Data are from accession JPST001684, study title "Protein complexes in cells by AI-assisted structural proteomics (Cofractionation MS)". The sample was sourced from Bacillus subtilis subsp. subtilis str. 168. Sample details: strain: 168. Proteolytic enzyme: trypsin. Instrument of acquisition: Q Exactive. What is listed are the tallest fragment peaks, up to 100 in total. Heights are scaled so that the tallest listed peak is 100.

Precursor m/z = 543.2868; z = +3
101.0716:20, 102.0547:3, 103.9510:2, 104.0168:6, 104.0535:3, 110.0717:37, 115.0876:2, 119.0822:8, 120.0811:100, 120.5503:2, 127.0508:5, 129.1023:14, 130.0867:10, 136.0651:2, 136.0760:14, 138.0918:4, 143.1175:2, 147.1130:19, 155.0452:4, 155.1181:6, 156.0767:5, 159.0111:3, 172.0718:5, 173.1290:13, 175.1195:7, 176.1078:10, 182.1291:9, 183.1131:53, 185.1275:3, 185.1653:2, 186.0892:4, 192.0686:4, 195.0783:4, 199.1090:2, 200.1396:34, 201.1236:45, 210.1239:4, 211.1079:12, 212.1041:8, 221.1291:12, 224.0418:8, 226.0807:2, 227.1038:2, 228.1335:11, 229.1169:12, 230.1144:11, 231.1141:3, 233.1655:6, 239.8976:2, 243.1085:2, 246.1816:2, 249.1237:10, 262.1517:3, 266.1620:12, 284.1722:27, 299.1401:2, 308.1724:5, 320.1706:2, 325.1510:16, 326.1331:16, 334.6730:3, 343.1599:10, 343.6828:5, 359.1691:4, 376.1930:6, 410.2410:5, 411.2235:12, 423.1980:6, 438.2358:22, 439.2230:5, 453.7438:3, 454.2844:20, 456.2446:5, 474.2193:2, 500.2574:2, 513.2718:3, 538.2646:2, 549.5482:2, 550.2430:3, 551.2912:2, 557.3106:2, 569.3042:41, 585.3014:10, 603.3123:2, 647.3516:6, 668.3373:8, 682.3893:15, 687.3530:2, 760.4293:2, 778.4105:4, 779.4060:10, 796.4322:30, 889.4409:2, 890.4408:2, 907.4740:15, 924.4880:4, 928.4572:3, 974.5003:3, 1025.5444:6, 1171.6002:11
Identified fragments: 147.1130 = y1 +K; 284.1722 = y2 +H; 569.3042 = y5 +DGL; 682.3893 = y6 +I; 796.4322 = y7 +N; 924.4880 = y8 +Q; 1025.5444 = y9 +T; 513.2718 = y9²⁺; 228.1335 = b2 +QV; 343.1599 = b3 +D; 456.2446 = b4 +I; 603.3123 = b5 +F; 129.1023 = y1-H2O; 130.0867 = y1-NH3; 266.1620 = y2-H2O; 551.2912 = y5-H2O; 779.4060 = y7-NH3; 907.4740 = y8-NH3; 453.7438 = y8-H2O²⁺; 210.1239 = b2-H2O; 211.1079 = b2-NH3; 325.1510 = b3-H2O; 326.1331 = b3-NH3; 438.2358 = b4-H2O; 439.2230 = b4-NH3; 585.3014 = b5-H2O; 928.4572 = b8-H2O; 101.0716 = a1; 200.1396 = a2; 201.1236 = int(DI-CO); 212.1041 = int(TQ-H2O); 221.1291 = int(FT-CO); 229.1169 = int(DI); 230.1144 = int(TQ); 231.1141 = int(FT-H2O); 243.1085 = int(QN); 249.1237 = int(FT); 308.1724 = int(GLH); 423.1980 = int(DGLH); 110.0717 = H immonium; 120.0811 = F immonium
Possible sequences:
1. QVDIFTQNIDGLHK - 99%
Modified residues: none | Calculated mass: 1626.8366 Da | Explained intensity: 66% | Source protein: NAD-dependent protein deacetylase (cobB, O07595) | Residues: 94-107 | Organism: Bacillus subtilis | Neutral mass: 1626.839 Da | Order not shown by the fragments: Q1-V2, D10-L12